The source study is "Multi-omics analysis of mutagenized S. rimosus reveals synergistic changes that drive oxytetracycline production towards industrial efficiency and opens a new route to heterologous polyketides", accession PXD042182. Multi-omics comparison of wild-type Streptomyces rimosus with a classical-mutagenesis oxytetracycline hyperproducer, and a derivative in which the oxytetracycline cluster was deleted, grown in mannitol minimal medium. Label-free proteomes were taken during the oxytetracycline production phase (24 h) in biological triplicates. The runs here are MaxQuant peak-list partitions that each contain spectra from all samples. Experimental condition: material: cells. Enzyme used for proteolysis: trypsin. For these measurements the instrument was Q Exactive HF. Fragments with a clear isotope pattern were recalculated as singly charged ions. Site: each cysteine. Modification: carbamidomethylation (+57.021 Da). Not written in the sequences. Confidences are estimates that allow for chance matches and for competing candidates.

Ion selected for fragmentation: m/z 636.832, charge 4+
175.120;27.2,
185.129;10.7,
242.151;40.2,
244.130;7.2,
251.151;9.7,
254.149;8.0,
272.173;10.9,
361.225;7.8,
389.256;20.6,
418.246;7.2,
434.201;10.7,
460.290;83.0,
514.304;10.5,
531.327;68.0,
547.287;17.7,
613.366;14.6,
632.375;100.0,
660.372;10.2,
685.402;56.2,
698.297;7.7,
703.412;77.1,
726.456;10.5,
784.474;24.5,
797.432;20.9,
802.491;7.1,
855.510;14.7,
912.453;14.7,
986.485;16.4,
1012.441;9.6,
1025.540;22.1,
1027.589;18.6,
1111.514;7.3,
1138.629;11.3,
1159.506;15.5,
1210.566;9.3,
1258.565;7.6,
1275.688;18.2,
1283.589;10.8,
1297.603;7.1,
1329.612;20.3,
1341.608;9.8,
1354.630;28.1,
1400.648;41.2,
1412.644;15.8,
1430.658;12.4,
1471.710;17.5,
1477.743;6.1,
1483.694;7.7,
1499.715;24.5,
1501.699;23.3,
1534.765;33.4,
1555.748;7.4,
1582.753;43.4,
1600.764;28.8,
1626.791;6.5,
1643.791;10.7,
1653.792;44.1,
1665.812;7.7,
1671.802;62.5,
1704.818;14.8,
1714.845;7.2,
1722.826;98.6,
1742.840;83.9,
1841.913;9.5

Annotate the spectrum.
175.120 [y1 +R], 389.256 [y3 +TL], 460.290 [y4 +A], 531.327 [y5 +A], 632.375 [y6 +T], 703.412 [y7 +A], 242.151 [b3 +AGI], 1329.612 [b13], 1400.648 [b14 +A], 1499.715 [b15 +V], 1600.764 [b16 +T], 1671.802 [b17 +A], 1742.840 [b18 +A], 1841.913 [b19 +V], 514.304 [y5-17], 685.402 [y7-18], 784.474 [y8-18], 855.510 [y9-18], 1027.589 [y11-18], 1582.753 [b16-18], 1653.792 [b17-18], 912.453 [b19-18(2+)], 1714.845 [a18], 244.130 [int(DK)]

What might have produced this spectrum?
#1 AGIFGSTEDKGHEAVTAAVATAATLR (0.99)

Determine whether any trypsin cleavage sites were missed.
Yes, 1: after K10.